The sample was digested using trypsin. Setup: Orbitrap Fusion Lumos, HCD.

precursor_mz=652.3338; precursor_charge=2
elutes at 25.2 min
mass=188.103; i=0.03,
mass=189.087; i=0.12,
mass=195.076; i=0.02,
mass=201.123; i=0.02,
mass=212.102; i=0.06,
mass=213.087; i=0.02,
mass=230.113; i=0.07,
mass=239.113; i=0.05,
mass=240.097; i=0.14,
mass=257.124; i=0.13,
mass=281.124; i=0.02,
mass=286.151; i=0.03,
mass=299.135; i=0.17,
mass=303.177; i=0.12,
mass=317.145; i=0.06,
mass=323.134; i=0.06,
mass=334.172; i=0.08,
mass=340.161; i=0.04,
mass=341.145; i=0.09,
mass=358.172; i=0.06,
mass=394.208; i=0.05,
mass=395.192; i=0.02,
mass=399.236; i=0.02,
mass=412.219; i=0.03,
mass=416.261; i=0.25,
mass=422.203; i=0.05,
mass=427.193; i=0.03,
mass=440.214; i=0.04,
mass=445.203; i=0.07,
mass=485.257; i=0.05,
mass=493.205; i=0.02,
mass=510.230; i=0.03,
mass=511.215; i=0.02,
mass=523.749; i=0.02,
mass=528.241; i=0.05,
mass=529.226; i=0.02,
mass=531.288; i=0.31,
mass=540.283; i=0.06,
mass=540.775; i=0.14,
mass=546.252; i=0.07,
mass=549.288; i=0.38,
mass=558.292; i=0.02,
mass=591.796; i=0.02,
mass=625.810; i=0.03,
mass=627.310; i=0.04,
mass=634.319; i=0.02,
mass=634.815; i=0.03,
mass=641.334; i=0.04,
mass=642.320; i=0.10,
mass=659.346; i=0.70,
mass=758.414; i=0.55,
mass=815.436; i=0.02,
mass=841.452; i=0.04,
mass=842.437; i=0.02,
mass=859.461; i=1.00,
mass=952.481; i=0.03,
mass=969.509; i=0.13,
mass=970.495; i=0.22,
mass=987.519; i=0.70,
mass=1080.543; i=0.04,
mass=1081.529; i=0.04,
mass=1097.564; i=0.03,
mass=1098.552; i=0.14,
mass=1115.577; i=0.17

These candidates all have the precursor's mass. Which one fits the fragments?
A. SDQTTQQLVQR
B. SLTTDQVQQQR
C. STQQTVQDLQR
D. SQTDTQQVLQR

STQQTVQDLQR, labeled C. Number of matched b and y ions: 1 for A, 2 for B, 13 for C and 4 for D.

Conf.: confident, 99%
Fragment ions: 189.087 b2 | 201.123 TV internal | 212.102 TQ-H2O internal | 230.113 TQ internal | 257.124 QQ internal | 286.151 y2-NH3 | 299.135 b3-H2O | 303.177 y2 | 317.145 b3 | 340.161 TQQ-H2O internal | 358.172 TQQ internal | 399.236 y3-NH3 | 416.261 y3 | 427.193 b4-H2O | 445.203 b4 | 485.257 y8-H2O(2+) | 528.241 b5-H2O | 529.226 b5-NH3 | 531.288 y4 | 546.252 b5 | 549.288 y9-H2O(2+) | 558.292 y9(2+) | 627.310 b6-H2O | 641.334 y5-H2O | 642.320 y5-NH3 | 659.346 y5 | 758.414 y6 | 841.452 y7-H2O | 842.437 y7-NH3 | 859.461 y7 | 969.509 y8-H2O | 970.495 y8-NH3 | 987.519 y8 | 1097.564 y9-H2O | 1098.552 y9-NH3 | 1115.577 y9